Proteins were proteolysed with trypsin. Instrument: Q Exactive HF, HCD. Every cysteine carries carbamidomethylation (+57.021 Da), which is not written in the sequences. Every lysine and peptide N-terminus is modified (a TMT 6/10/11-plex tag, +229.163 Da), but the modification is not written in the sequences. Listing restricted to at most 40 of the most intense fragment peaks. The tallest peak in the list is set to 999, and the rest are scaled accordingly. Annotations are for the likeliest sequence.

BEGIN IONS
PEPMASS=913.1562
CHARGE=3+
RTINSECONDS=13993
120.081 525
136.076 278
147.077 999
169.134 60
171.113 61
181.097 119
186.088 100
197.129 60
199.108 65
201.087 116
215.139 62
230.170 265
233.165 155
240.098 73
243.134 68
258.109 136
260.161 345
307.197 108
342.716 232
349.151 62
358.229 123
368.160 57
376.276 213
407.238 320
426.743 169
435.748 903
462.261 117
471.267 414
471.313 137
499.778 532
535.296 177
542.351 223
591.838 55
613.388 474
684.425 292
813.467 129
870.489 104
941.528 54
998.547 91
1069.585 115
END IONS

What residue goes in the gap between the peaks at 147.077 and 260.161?
Peak-to-peak difference 113.084; matches leucine or isoleucine (L/I), residue mass 113.084.

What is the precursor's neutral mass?
Using (m/z − 1.00728) × 3, the mass is 2736.447 Da.

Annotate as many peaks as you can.
147.077 -> y1, 260.161 -> y2, 358.229 -> b1, 471.313 -> b2, 542.351 -> b3, 613.388 -> b4, 684.425 -> b5, 813.467 -> b6, 870.489 -> b7, 941.528 -> b8, 998.547 -> b9, 1069.585 -> b10, 243.134 -> y2-NH3, 171.113 -> internal-GL, 181.097 -> internal-PT-H2O, 186.088 -> internal-QG, 197.129 -> internal-LT-H2O, 199.108 -> internal-PT, 201.087 -> internal-AE, 215.139 -> internal-LT, 240.098 -> internal-AEG-H2O, 258.109 -> internal-AEG, 349.151 -> internal-QGY, 368.160 -> internal-GYF, 120.081 -> imm F, 136.076 -> imm Y, 230.170 -> tag ion

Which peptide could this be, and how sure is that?
#1 QIAAAEGAGALLTGLM[+15.9949]PTAQGYFIQ (confidence 0.98)

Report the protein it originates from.
Mitochondrial carrier protein (EMIHUDRAFT_437270, R1DV19), residues 107 to 131.

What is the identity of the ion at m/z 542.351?
The peak at m/z 542.351 is assigned to b3, which represents the first 3 residues (QIA), charge 1+.

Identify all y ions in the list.
y1 and y2.